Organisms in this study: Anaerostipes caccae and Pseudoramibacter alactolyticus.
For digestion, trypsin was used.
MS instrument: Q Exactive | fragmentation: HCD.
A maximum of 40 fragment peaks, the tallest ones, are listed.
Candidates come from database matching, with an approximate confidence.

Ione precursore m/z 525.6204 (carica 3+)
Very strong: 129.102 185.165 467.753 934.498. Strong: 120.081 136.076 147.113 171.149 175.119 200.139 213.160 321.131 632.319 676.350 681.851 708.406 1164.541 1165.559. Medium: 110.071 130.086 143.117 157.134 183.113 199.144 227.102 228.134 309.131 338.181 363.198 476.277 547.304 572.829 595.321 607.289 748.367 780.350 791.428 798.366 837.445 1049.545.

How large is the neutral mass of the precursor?
1573.839 Da [(m/z − 1.00728) × 3].

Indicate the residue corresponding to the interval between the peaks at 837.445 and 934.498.
The gap comes to 97.053. The residue that fits is proline (P), residue mass 97.053.

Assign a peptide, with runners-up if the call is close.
{"VIVVDDPELKEYR": "confident"}

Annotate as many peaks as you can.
{"136.08": "imm(Y)", "171.15": "internal-VV-CO", "175.12": "y1", "185.17": "a2", "199.14": "internal-VV", "213.16": "b2", "227.10": "internal-PE", "338.18": "y2", "467.75": "y7 2+", "595.32": "y4", "632.32": "y10 2+", "681.85": "y11 2+", "708.41": "y5", "837.45": "y6", "934.50": "y7", "1164.54": "y9"}

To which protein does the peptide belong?
Electron transfer flavoprotein FAD-binding domain protein (etfA, B0M9M9, Anaerostipes caccae), residues 66 to 78.

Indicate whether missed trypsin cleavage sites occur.
Missed after K10; count 1.

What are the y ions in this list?
y1, y2, y4, y5, y6, y7, y9, y10 and y11.